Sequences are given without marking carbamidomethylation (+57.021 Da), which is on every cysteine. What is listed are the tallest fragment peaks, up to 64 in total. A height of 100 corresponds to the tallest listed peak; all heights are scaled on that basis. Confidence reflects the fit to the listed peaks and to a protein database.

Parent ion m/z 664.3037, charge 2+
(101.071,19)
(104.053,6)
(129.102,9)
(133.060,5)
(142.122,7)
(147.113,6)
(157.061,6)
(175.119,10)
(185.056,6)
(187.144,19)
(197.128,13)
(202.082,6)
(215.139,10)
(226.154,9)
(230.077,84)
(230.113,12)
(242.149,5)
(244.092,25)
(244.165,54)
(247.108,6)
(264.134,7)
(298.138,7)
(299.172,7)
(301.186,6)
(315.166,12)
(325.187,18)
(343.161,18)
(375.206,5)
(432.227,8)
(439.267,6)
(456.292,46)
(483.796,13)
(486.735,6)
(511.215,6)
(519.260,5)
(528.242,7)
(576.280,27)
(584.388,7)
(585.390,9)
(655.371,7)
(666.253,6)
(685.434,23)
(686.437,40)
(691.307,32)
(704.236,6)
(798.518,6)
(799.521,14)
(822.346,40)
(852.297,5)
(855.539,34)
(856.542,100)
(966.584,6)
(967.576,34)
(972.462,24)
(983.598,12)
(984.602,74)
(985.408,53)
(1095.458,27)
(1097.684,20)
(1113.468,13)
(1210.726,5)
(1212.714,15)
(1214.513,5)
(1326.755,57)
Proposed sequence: LTQYMDGSGMPK (firm)
Mods: none | Elemental formula: C56H90N14O19S2 | Monoisotopic mass: 1326.5948 Da | Error: -1.5 ppm | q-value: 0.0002 | Neutral mass: 1326.593 Da | Order not shown by the fragments: none
Interpreted peaks:
- y1, 147.11
- y2, 244.17
- y3, 375.21
- y4, 432.23
- y5, 519.26
- y6, 576.28
- y7, 691.31
- y8, 822.35
- y9, 985.41
- y10, 1113.47
- y11, 1214.51
- b2, 215.14
- y1-H2O, 129.10
- y2-H2O, 226.15
- y10-H2O, 1095.46
- b2-H2O, 197.13
- b3-H2O, 325.19
- a2, 187.14
- int. GSG, 202.08
- immonium Q, 101.07
- immonium M, 104.05

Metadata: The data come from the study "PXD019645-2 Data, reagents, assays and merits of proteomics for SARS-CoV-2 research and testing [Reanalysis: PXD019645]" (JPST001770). Digestion enzyme: trypsin. The peptides were measured on Orbitrap Fusion Lumos.